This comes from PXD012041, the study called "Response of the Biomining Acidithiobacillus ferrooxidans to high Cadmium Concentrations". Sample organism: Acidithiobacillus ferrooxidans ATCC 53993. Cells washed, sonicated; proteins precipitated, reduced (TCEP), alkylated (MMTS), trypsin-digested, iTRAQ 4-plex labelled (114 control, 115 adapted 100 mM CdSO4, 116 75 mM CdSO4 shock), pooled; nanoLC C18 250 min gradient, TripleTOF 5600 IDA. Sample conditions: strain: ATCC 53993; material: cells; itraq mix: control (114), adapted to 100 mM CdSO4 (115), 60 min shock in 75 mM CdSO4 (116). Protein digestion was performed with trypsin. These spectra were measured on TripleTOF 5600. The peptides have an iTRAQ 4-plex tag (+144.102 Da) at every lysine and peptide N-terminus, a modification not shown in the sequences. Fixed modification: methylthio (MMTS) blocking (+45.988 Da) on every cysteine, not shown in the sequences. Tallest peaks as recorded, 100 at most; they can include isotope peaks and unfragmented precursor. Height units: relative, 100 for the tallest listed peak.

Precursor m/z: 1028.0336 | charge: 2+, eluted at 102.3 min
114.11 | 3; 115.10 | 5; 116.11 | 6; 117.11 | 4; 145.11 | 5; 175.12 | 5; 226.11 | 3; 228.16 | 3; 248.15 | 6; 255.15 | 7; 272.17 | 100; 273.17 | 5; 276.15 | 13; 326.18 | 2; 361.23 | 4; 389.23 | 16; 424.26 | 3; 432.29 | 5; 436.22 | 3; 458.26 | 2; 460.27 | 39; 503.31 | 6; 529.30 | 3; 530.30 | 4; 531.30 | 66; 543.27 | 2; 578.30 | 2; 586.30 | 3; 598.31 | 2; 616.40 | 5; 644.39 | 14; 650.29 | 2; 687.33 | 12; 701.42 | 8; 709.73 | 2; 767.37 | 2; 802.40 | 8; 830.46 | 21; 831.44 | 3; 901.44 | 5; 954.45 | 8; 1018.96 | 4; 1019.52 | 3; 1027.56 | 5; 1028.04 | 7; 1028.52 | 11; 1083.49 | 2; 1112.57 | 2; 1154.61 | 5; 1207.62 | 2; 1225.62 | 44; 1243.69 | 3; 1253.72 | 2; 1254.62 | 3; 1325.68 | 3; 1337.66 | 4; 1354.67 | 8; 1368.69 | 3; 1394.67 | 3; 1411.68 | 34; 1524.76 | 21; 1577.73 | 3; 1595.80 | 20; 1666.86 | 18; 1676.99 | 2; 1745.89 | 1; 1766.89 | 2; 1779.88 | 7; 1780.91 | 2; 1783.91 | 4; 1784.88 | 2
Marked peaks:
175.12	y1
272.17	y2
586.30	y5
687.33	y6
901.44	y8
1225.62	y11
1354.67	y12
1411.68	y13
1524.76	y14
1595.80	y15
1666.86	y16
276.15	b1
389.23	b2
460.27	b3
531.30	b4
644.39	b5
701.42	b6
830.46	b7
1253.72	b11
1783.91	b16
255.15	y2-NH3
1207.62	y11-H2O
1337.66	y12-NH3
1394.67	y13-NH3
1766.89	b16-NH3
248.15	a1
1019.52	p-NH3²⁺
1028.04	p²⁺
114.11	reporter
115.10	reporter
116.11	reporter
117.11	reporter
273.17	y2 iso1
Candidate: MLAAIGEPQVVDTQADPR (confidence 0.99)
PTMs: only the fixed ones | Molecular formula: C85[13C]3H147N24[15N]O29S | Precursor mass error: -3.0 ppm | Bond coverage: 13 of 17 | Protein: PrkA family serine protein kinase (DN052_10835, A0A2W1KGN2) | Protein's organism: Acidithiobacillus ferrooxidans | Neutral mass: 2054.053 Da